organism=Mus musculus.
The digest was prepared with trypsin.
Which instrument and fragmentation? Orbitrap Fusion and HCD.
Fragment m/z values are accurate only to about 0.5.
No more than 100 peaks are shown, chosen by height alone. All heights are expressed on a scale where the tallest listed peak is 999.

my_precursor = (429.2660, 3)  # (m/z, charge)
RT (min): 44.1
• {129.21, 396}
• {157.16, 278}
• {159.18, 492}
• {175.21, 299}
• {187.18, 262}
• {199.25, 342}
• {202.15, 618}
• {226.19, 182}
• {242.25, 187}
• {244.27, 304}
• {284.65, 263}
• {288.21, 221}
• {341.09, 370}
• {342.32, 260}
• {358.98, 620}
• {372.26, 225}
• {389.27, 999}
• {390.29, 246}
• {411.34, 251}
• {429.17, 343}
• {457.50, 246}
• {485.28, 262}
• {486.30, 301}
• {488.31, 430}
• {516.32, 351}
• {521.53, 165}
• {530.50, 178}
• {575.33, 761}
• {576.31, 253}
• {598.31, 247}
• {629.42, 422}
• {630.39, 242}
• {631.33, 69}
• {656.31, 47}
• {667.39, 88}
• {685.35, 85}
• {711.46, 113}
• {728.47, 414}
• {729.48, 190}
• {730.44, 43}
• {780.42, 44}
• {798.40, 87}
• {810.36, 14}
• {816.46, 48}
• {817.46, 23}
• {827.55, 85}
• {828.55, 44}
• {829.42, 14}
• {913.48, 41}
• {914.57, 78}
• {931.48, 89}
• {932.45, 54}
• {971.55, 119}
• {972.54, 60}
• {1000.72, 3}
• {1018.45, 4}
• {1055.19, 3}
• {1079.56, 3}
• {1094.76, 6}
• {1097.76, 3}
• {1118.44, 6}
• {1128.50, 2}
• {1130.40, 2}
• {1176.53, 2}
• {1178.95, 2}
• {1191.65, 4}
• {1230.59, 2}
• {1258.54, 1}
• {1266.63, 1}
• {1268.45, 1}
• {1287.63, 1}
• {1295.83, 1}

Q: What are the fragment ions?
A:
* 157.16 = y1-H2O
* 175.21 = y1
* 199.25 = a2
* 288.21 = y2
* 372.26 = y3-NH3
* 389.27 = y3
* 390.29 = y3 isotope
* 488.31 = y4
* 521.53 = y10-H2O(2+)
* 530.50 = y10(2+)
* 575.33 = y5
* 576.31 = y5 isotope
* 598.31 = b6
* 711.46 = b7
* 780.42 = b8-H2O
* 798.40 = b8
* 816.46 = y8
* 817.46 = y8 isotope
* 913.48 = y9-H2O
* 914.57 = y9-NH3
* 931.48 = y9
* 932.45 = y9 isotope

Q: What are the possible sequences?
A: LIKDAGLSVTLR
Confidence: 0.99
Runners-up: none close

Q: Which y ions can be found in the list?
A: y1, y2, y3, y4, y5, y8, y9 and y10.

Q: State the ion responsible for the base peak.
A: m/z: 389.27 | Ion: y3 | Description: the last 3 residues (TLR), charge 1+

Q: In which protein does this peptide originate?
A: Membrane-associated guanylate kinase, WW and PDZ domain-containing protein 2 (Magi2, Q9WVQ1), residues 993 to 1004 (shared; other genes: 1).